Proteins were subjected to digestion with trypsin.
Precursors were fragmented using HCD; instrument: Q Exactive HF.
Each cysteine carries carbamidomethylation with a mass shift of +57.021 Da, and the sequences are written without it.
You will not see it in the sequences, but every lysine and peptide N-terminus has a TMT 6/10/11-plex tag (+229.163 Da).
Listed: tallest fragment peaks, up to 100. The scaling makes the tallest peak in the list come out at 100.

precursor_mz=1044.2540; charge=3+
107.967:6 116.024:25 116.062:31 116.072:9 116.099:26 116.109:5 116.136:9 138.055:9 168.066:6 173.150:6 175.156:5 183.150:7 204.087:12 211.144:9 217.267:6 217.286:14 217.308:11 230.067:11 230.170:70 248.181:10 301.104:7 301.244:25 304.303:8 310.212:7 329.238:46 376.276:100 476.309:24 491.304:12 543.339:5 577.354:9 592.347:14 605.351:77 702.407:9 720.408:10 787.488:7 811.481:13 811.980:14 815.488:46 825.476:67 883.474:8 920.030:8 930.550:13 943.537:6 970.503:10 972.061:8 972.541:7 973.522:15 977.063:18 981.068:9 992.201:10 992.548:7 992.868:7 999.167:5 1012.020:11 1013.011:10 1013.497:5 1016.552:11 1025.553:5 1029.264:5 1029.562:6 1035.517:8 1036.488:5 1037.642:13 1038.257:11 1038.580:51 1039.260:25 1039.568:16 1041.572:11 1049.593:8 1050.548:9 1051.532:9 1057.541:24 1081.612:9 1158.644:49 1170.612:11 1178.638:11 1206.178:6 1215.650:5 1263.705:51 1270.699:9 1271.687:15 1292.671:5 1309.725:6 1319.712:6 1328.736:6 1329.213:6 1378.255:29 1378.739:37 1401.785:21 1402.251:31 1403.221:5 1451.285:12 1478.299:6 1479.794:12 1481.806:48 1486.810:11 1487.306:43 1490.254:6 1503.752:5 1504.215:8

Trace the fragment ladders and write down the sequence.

The precursor m/z of 1044.2540 at charge 3+ translates to a neutral mass of 3129.740 Da.

Reading the y ions from the C-terminus, with water plus a proton (19.018) as the start:
y1 376.276: +357.258 = K(+229.16)
y2 491.304: +115.028 = D
y3 592.347: +101.043 = T
y4 720.408: +128.061 = Q
y5 883.474: +163.066 = Y
y6 970.503: +87.029 = S
y7 1057.541: +87.038 = S
y8 1170.612: +113.071 = L/I
y(n) 1481.806: +311.194 = residues left unassigned
Taking the last y ion from MH+ leaves 1648.94 = residues left unassigned

The b series goes from the N-terminus, and its starting value is a proton (1.007):
b1 329.238: +328.231 = V with the terminal +229.16
b2 476.309: +147.071 = F
b3 605.351: +129.042 = E
b4 702.407: +97.056 = P
b5 815.488: +113.081 = L/I
b7 1049.593: +234.105 = a gap, perhaps A + Y, or F + S, or H + P
b8 1178.638: +129.045 = E
b9 1292.671: +114.033 = N

Joining the ladders at b 1292.671 and y 1481.806: 357.28 = K(+229.16)

Combined: VFEPL<234.105>ENK<311.194>LSSYQTDK. These steps give only the mass of each gap. Any L could be I.

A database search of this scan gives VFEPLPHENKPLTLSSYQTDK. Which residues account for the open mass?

- PH: calculated 234.112, observed 234.105
- PLT: calculated 311.185, observed 311.194
Whole peptide: calculated 3129.732 Da, measured 3129.740.

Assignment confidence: near certain, 99%
Interpreted peaks: 183.150 is int PL-CO, 211.144 is int PL, 230.170 is whole tag, 301.244 is a_1+, 329.238 is b_1+, 376.276 is y_1+, 476.309 is b_2+, 491.304 is y_2+, 577.354 is a_3+, 592.347 is y_3+, 605.351 is b_3+, 702.407 is b_4+, 720.408 is y_4+, 787.488 is a_5+, 815.488 is b_5+, 825.476 is b_10++, 883.474 is y_5+, 920.030 is y_12++, 930.550 is b_12++, 970.503 is y_6+, 972.061 is b_13-H2O++, 972.541 is b_13-NH3++, 977.063 is y_13++, 981.068 is b_13++, 1038.257 is precursor-H2O+++, 1038.580 is precursor-NH3+++, 1041.572 is y_14++, 1049.593 is b_7+, 1057.541 is y_7+, 1158.644 is y_16++, 1170.612 is y_8+, 1178.638 is b_8+, 1206.178 is b_17++, 1263.705 is y_18++, 1271.687 is y_9+, 1292.671 is b_9+, 1319.712 is y_19-NH3++, 1378.255 is b_20++, 1401.785 is y_20++, 1481.806 is y_11+